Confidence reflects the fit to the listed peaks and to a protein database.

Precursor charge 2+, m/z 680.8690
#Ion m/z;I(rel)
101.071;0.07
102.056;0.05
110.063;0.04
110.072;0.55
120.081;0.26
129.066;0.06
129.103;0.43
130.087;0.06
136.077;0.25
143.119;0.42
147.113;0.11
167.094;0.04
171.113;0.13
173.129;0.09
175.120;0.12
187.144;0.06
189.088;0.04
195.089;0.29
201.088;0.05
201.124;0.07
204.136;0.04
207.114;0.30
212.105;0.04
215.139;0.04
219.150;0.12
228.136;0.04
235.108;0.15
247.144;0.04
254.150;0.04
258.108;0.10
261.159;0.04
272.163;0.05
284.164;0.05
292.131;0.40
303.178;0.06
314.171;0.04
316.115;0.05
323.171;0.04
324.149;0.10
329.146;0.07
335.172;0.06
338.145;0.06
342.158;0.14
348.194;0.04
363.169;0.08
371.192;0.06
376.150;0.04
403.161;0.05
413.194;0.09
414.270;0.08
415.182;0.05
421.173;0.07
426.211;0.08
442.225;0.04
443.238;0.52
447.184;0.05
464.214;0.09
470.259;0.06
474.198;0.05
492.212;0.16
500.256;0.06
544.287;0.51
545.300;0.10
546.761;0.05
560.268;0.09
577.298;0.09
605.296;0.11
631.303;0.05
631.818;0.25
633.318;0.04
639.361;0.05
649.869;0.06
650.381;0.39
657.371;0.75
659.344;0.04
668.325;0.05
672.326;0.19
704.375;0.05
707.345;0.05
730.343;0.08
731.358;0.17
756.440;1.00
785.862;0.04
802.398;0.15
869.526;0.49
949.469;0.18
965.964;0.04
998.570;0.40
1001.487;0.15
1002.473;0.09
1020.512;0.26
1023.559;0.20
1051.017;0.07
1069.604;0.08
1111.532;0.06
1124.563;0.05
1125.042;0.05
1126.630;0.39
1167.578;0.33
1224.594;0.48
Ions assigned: 756.440 is y7 | 657.371 is y6 | 443.238 is y4 | 544.287 is y5 | 869.526 is y8 | 292.131 is b3 | 998.570 is y9 | 1126.630 is y11 | 207.114 is a2 | 136.077 is imm Y | 492.212 is b5 | 235.108 is b2 | 175.120 is y1 | 605.296 is b6 | 258.108 is GAE internal | 577.298 is a6 | 464.214 is a5 | 426.211 is y4-NH3 | 1069.604 is y10 | 363.169 is b4 | 421.173 is YGAE internal | 101.071 is GA-CO internal | 129.066 is GA internal | 371.192 is GAEI internal | 335.172 is a4 | 187.144 is LT-CO internal | 102.056 is imm E | 474.198 is b5-H2O | 639.361 is y6-H2O | 201.088 is AE internal | 215.139 is LT internal | 314.171 is AEI internal
Matches:
- AYGAEIVLTPGNR (99%)
Modifications: none | Molecular formula: C60H97N17O19 | Monoisotopic mass: 1359.7147 Da | Mass error: +6.4 ppm | Matched intensity: 46% | Bonds covered: 9 of 12 | Source protein: cysteine synthase (C3Y92_06805, A0A4P6HZV0) | Location: 107-119 | Measured neutral mass: 1359.723 Da | Residues the ladder does not order: A1-Y2, P10-N12
Likely co-fragmented peptide: HGFAFAGQNAWR, 2+, precursor 681.33. Ions: 195.089 is b2 | 342.158 is b3 | 413.194 is b4 | 560.268 is b5 | 631.303 is b6 | 731.358 is y6 | 802.398 is y7 | 949.469 is y8 | 1020.512 is y9 | 1167.578 is y10 | 1224.594 is y11

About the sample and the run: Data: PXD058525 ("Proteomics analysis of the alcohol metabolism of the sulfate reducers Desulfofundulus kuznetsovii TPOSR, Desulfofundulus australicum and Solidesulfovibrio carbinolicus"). Experimental condition: material: cells; genotype: wild type; treatment: electron donor: methanol; dose: 20 mM; medium: sulfate basal medium with cobalt and vitamin B12; time: mid-exponential phase. Peptides were produced with trypsin as the protease. Run on Orbitrap Exploris 480, fragmented with HCD.